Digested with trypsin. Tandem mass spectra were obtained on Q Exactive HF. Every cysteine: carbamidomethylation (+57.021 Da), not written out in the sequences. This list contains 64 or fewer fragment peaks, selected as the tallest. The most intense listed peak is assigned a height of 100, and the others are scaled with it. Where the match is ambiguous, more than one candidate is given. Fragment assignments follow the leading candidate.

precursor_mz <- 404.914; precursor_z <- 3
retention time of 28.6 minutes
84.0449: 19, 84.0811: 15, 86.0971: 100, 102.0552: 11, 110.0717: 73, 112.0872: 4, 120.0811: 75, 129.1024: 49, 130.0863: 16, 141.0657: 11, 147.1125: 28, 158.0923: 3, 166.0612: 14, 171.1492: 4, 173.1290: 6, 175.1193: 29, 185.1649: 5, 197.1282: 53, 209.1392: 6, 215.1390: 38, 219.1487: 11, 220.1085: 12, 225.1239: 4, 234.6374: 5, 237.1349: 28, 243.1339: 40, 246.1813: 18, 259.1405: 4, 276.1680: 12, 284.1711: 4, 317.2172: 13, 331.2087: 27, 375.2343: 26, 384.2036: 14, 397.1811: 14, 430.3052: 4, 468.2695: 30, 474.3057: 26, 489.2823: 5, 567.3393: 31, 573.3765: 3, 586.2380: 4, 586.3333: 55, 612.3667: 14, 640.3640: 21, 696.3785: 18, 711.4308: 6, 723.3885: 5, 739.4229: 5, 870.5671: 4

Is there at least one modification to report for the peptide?
No, nothing to report.

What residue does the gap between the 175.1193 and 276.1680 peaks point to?
That is a gap of 101.0487, so it matches threonine (T) (residue mass 101.0477).

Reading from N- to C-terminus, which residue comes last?
Arginine [R].

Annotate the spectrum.
y1 +R = 175.1193; y2 +T = 276.1680; y3 +V = 375.2343; y4 +V = 474.3057; y5 +V = 573.3765; b6 = 640.3640; b7 +V = 739.4229; y1-NH3 = 158.0923; y2-NH3 = 259.1405; b3-NH3 = 384.2036; a6 = 612.3667; Imm-L/I = 86.0971; Imm-R-NH3 = 112.0872

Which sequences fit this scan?
MLRPAAVVVTR
Estimated confidence: near certain
Not ruled out: -

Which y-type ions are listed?
y1, y2, y3, y4 and y5.

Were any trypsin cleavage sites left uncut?
It has none.

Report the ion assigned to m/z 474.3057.
m/z 474.3057 is assigned as y4, that is, the last 4 residues (VVTR), charge 1+.